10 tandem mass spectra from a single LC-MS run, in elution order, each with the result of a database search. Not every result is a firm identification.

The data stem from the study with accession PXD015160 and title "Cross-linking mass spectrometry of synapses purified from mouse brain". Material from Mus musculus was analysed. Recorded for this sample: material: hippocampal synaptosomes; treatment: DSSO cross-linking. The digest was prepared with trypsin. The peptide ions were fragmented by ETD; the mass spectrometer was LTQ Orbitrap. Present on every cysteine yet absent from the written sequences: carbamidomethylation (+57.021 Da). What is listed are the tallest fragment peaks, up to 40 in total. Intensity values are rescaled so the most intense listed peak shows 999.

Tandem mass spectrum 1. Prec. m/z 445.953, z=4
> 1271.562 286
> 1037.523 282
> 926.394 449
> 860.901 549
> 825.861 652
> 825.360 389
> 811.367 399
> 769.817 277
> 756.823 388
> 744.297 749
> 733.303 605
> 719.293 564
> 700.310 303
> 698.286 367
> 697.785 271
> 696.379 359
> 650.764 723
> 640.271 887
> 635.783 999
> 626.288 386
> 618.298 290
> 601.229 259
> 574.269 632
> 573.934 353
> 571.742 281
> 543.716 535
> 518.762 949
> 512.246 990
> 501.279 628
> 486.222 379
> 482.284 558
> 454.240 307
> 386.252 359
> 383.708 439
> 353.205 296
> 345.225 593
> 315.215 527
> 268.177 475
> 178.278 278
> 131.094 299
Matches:
#1 EDLHNANDCDVHTLK [99%]
Molecular formula: C72H113N23O28S; Backbone bonds with an ion: 10 of 14; Protein match: SRSF protein kinase 1 (Srpk1, O70551); Measured neutral mass: 1779.783 Da
Peak labels: 635.783 z11++, 512.246 c4+, 650.764 c11++, 345.225 z3+, 719.293 c12++, 482.284 z4+, 543.716 c9++, 926.394 c8+, 811.367 c7+, 626.288 c5+, 486.222 z8++, 696.379 z6+, 131.094 z1+, 1271.562 z11+H+, 769.817 c13++, 601.229 c10++

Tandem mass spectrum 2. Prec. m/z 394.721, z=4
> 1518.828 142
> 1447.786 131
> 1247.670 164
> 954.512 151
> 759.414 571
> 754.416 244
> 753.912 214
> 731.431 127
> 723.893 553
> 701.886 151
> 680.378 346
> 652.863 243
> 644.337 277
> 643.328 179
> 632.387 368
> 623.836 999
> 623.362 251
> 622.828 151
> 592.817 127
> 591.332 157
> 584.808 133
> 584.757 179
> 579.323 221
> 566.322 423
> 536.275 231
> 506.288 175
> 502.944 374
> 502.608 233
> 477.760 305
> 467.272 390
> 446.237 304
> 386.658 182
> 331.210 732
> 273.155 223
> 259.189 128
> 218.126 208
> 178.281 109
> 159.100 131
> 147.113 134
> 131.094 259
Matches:
#1 GPTRPPRPGTPDLSK [99%]
Molecular formula: C68H114N22O21; Backbone bonds with an ion: 7 of 14; Protein match: WD repeat-containing protein 7 (Wdr7, Q920I9); Measured neutral mass: 1574.855 Da
Peak labels: 623.836 c12++, 331.210 z3+, 723.893 c14++, 566.322 c11++, 467.272 c9++, 680.378 c13++, 477.760 z9++, 446.237 z4+, 644.337 z6+, 131.094 z1+, 623.362 c6+, 652.863 z12++, 273.155 c3+, 218.126 z2+, 954.512 z9+, 1518.828 y14+, 147.113 y1+

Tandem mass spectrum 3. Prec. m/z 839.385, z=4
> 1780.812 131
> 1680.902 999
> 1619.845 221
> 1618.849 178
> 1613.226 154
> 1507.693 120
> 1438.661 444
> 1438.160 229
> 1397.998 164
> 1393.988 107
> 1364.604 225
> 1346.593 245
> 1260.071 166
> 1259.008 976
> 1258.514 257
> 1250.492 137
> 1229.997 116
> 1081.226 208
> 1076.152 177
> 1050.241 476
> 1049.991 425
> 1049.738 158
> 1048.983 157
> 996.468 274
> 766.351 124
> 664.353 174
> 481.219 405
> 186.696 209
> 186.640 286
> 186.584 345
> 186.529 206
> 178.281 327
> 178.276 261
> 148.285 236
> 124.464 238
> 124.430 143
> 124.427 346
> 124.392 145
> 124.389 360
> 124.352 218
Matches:
#1 YYHSPTNTVHM(+15.99)YPPEM(+15.99)APSSAPPSTPPTHK [60%]
Measured neutral mass: 3353.511 Da
Peak labels: 1438.661 z27++ M+1, 481.219 c3+, 996.468 z19++, 1346.593 c24++, 1438.160 z27++, 1364.604 c11+, 664.353 z6+, 1613.226 c29++, 766.351 c6+

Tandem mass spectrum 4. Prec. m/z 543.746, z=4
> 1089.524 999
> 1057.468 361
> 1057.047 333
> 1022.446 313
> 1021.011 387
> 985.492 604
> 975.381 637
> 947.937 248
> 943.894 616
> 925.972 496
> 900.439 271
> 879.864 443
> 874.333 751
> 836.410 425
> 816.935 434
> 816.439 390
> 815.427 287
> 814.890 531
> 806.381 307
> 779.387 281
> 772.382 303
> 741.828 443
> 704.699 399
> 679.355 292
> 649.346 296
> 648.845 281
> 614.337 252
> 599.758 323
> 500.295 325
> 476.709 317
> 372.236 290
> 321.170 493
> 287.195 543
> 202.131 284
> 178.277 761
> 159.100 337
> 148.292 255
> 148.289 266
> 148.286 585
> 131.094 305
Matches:
#1 NM(+15.99)SPDLRQDFNM(+15.99)MEQRK [40%]
#2 NMSPDLRQDFNM(+15.99)M(+15.99)EQRK [30%]
#3 NM(+15.99)SPDLRQDFNMM(+15.99)EQRK [20%]
Protein match: Gamma-adducin (Add3, Q9QYB5); Measured neutral mass: 2170.955 Da
Peak labels, taking the likeliest candidate: 943.894 c15++, 287.195 z2+, 879.864 c14++, 599.758 z9++, 131.094 z1+, 947.937 z15++

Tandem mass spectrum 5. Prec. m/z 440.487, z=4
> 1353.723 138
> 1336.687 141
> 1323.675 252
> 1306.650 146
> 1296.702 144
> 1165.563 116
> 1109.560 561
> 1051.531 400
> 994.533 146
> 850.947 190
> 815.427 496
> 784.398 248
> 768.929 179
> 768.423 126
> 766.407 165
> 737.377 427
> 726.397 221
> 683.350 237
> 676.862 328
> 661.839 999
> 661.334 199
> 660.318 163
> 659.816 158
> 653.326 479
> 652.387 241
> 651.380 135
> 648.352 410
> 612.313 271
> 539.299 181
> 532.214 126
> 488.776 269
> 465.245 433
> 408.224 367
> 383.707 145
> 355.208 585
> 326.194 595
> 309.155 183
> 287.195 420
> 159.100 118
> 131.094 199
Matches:
#1 EYVGFATLPNQVHRK [90%]
Molecular formula: C80H123N23O22; Backbone bonds with an ion: 4 of 14; Protein match: Septin-4 (Septin4, P28661); Measured neutral mass: 1757.919 Da
Peak labels: 326.194 z5++, 1109.560 c10+, 815.427 c14++, 737.377 c13++, 287.195 z2+, 652.387 z5+H+, 131.094 z1+, 1336.687 c12+, 651.380 z5+

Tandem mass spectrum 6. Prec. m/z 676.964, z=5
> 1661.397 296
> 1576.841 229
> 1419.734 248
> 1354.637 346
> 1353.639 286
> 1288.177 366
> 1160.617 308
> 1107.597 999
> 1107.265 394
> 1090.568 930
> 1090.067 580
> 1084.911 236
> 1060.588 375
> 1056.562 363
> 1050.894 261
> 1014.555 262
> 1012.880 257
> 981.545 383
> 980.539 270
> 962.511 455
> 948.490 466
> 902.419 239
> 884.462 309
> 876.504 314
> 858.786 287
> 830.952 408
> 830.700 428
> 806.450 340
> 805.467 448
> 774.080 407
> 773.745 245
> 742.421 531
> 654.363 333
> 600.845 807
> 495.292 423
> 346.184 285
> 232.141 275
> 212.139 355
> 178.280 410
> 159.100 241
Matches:
#1 LPHSAHASTKPPAAPALAPPSVLSTNVGSVYNTK [60%]
Measured neutral mass: 3379.784 Da
Peak labels: 806.450 c25+++, 346.184 z3+, 232.141 z2+, 1050.894 c32+++, 1012.880 c31+++

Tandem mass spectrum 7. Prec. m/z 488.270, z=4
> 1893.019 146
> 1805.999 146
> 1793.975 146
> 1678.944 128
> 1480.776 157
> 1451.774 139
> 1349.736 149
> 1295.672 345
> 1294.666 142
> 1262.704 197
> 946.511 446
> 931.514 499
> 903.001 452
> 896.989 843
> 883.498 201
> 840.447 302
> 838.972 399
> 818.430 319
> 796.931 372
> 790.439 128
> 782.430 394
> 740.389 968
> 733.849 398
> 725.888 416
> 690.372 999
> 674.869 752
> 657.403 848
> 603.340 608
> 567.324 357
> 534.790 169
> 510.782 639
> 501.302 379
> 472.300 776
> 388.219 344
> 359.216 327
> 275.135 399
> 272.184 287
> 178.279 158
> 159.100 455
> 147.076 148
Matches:
#1 EQLLREPHLQSMLSLR [99%]
Molecular formula: C84H144N26O25S; Backbone bonds with an ion: 14 of 15; Protein match: Protein TANC2 (Tanc2, A2A690); Measured neutral mass: 1949.051 Da
Peak labels: 690.372 z6+, 740.389 c12++, 657.403 c5+, 896.989 c15++, 472.300 z4+, 674.869 c11++, 510.782 c8++, 603.340 z5+, 931.514 z8+, 159.100 z1+, 903.001 z15++, 725.888 z12++, 275.135 c2+, 838.972 z14++, 782.430 z13++, 501.302 c4+, 796.931 c13++, 567.324 c9++, 1295.672 z11+H+, 388.219 c3+, 359.216 z3+, 818.430 z7+, 840.447 c14++, 272.184 z2+, 883.498 c7+, 534.790 z9++, 147.076 c1+, 1805.999 z15+H+, 1294.666 z11+, 1451.774 z12+H+

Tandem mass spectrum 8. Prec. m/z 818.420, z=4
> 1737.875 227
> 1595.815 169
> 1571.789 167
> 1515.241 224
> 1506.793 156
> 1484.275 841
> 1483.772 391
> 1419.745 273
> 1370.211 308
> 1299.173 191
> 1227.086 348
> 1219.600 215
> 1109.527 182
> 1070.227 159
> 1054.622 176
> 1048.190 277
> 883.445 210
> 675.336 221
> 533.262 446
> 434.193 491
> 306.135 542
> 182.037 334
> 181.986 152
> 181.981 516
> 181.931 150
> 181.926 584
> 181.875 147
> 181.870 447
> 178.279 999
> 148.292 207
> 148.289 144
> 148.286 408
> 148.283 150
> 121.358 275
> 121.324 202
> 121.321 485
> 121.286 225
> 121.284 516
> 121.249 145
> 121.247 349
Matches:
#1 LLEVNGVALQDAEHHEAVEALRGAGAAVQM(+15.99)R [60%]
Measured neutral mass: 3269.651 Da
Peak labels: 1484.275 c29++ M+1, 306.135 z2+, 434.193 z3+, 533.262 z4+, 1483.772 c29++, 1370.211 c27++, 1419.745 c28++, 675.336 z6+, 883.445 z17++, 1299.173 c25++, 1109.527 z21++, 1054.622 c10+, 1506.793 c14+

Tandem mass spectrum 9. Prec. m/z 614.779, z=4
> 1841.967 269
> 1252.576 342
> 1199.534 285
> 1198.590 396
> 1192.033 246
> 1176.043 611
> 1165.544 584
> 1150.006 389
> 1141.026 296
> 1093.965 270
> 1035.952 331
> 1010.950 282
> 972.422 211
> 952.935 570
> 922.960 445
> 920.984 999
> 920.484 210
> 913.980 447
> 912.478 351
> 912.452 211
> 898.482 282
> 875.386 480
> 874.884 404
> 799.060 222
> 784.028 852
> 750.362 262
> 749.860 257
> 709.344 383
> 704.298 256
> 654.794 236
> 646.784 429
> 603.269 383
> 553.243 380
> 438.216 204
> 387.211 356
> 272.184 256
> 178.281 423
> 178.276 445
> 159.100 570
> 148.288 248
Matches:
#1 CFLDRFPPDSFVHM(+15.99)CQDLR [99%]
Molecular formula: C107H158N30O31S3; Backbone bonds with an ion: 10 of 18; Protein match: Vacuolar protein sorting-associated protein 16 homolog (Vps16, Q920Q4); Measured neutral mass: 2455.087 Da
Peak labels: 1165.544 c9+, 159.100 z1+, 952.935 z15++, 875.386 z14++ M+1, 646.784 z10++, 874.884 z14++, 1150.006 c18++, 603.269 z9++, 709.344 c5+, 553.243 c4+, 387.211 z3+, 1252.576 c10+, 1035.952 c16++, 750.362 c12++ M+1, 749.860 c12++, 272.184 z2+, 704.298 z11++, 438.216 c3+

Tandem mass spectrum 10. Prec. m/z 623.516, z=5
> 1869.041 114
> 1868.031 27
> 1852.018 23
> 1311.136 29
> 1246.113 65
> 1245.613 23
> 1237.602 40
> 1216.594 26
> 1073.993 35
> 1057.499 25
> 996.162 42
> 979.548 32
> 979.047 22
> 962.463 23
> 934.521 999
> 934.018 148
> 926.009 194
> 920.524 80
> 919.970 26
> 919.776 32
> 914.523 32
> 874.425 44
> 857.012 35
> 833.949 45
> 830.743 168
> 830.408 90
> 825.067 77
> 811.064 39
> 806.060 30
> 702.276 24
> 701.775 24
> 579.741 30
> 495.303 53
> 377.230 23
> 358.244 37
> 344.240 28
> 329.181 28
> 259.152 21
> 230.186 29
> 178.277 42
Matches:
#1 VLQHLITGHPLLIPYDEDFNHEPCQK [90%]
Molecular formula: C141H213N37O41S; Backbone bonds with an ion: 7 of 25; Protein match: Actin maturation protease (Actmap, J3QPC3); Measured neutral mass: 3112.544 Da
Peak labels: 495.303 c4+, 358.244 c3+, 857.012 c15++, 979.548 c17++ M+1, 919.776 z23+++, 914.523 c16++, 579.741 z9++, 230.186 c2+, 702.276 z11++ M+1, 701.775 z11++, 962.463 z24+++, 979.047 c17++, 259.152 z2+